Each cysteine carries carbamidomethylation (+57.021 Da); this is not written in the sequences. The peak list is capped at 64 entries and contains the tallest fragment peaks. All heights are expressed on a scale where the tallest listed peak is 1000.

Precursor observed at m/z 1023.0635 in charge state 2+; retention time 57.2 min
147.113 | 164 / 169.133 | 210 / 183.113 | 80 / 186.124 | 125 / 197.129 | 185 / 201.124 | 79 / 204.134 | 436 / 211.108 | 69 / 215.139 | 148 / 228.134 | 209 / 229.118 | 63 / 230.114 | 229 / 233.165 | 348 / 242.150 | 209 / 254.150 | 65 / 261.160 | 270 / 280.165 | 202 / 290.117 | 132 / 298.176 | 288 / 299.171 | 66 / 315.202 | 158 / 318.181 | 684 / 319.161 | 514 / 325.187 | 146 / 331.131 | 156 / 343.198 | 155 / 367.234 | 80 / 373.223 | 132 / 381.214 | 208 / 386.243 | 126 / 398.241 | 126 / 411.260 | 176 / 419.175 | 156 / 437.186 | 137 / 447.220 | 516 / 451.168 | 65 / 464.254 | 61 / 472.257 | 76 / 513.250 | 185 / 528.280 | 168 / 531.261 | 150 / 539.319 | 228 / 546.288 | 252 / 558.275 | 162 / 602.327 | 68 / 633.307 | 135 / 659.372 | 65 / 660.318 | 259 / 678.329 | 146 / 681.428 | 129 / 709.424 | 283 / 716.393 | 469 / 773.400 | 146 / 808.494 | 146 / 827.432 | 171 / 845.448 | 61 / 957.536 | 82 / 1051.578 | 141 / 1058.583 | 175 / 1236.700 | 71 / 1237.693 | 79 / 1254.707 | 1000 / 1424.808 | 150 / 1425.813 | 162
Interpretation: IFGMTAGLPVTLEGLVGANGK [probable]
Modified residues: none; Molecular formula: C92H153N23O27S; Precursor mass error: +4.8 ppm; Matched intensity: 52%; Backbone bonds with an ion: 9 of 20; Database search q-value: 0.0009; Neutral mass: 2044.112 Da; Residues the ladder does not order: I1-F2, M4-A6, P9-V10, L12-N19
Identified fragments: 147.11 y1; 186.12 y2-H2O; 204.13 y2; 228.13 int. VGA; 230.11 int. TAG; 233.17 a2; 242.15 int. AGL; 261.16 b2; 280.17 int. PVT-H2O; 290.12 int. GMT; 298.18 int. PVT; 318.18 b3; 343.20 int. TAGL; 367.23 int. GLPV; 411.26 int. LPVT; 437.19 int. FGMT; 528.28 y6-NH3; 660.32 b7-H2O; 678.33 b7; 773.40 b8-H2O; 827.43 y9-NH3; 957.54 y10; 1058.58 y11; 1236.70 y13-H2O; 1237.69 y13-H2O+i; 1254.71 y13; 1424.81 y15; 1425.81 y15+i

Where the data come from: Protease: trypsin. Recorded with HCD fragmentation (instrument: Q Exactive).